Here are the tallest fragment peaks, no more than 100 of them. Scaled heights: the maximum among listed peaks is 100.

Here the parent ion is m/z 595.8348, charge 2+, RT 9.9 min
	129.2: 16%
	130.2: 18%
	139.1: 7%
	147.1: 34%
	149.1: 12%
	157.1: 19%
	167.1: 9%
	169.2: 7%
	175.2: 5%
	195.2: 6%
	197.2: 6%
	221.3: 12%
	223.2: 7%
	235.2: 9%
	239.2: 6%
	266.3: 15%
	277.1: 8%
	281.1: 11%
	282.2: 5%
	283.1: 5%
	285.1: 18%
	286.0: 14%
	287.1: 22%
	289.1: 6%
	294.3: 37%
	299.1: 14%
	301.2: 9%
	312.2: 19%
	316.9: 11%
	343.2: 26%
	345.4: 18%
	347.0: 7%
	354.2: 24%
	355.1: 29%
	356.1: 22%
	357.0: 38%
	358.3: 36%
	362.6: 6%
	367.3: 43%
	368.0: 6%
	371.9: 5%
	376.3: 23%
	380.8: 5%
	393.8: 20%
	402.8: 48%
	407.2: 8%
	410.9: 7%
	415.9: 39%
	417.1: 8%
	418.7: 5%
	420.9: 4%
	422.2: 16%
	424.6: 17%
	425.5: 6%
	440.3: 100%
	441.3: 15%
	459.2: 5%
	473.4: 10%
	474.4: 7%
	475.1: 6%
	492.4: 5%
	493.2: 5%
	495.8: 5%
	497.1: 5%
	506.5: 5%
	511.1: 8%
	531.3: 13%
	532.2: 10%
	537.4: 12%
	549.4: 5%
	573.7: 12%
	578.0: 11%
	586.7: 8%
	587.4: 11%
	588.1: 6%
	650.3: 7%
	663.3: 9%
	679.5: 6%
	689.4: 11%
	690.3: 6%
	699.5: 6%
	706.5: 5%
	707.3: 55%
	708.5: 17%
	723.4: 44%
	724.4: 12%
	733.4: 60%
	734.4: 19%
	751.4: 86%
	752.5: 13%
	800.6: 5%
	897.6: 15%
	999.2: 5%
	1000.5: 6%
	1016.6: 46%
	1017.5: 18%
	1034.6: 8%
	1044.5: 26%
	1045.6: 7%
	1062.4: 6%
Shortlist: {"RHPTGTTPPVK": "99%"}
Monoisotopic mass: 1189.6568 Da; Matched intensity: 35%; Organism: Homo sapiens; Neutral mass: 1189.655 Da
Interpreted peaks: 129.2 a1 | 147.1 y1 | 266.3 a2 | 277.1 b2-NH3 | 294.3 b2 | 343.2 y3 | 376.3 b7 2+ | 422.2 y4-H2O | 440.3 y4 | 441.3 y4 13C | 473.4 b9 2+ | 531.3 b5-H2O | 549.4 b5 | 586.7 precursor-H2O 2+ | 650.3 b6 | 699.5 y7 | 733.4 b7-H2O | 751.4 b7 | 752.5 b7 13C | 800.6 y8 | 897.6 y9 | 1034.6 y10 | 1044.5 b10 | 1045.6 b10 13C

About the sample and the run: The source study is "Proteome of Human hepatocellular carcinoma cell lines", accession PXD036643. The specimen is from Homo sapiens. For digestion, trypsin was used. The instrument in this experiment was Q Exactive HF; ions were fragmented by HCD. Fragments were measured at unit resolution, so match them within 0.5 m/z.